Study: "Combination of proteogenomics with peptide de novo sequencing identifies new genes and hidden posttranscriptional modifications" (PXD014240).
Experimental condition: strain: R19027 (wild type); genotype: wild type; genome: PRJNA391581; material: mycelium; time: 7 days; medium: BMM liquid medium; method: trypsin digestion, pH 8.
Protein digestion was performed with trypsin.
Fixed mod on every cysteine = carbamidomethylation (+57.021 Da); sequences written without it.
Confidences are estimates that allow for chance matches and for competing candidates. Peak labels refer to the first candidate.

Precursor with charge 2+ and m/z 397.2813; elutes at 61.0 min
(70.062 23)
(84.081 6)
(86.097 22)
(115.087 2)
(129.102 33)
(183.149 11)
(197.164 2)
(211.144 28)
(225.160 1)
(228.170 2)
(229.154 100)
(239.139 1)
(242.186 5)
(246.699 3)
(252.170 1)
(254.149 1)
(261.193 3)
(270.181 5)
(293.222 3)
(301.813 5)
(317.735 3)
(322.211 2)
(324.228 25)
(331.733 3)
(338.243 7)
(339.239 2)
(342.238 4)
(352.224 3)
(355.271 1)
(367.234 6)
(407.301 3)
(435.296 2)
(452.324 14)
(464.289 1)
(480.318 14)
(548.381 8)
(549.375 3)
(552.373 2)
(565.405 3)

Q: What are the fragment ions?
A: 229.154 y2 +PL; 342.238 y3 +L; 552.373 y5 +PL; 242.186 b2 +LK; 339.239 b3 +P; 452.324 b4 +L; 565.405 b5 +L; 331.733 b6²⁺ +P; 211.144 y2-H2O; 324.228 y3-H2O; 225.160 b2-NH3; 322.211 b3-NH3; 435.296 b4-NH3; 548.381 b5-NH3; 84.081 Imm-K-NH3; 86.097 Imm-L/I

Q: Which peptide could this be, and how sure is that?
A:
1) LKPLLPL (0.95)

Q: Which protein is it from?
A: Presequence protease, mitochondrial (SMACR_03974, A0A8S9A2H5), residues 582 to 588.

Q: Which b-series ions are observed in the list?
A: b2, b3, b4, b5 and b6.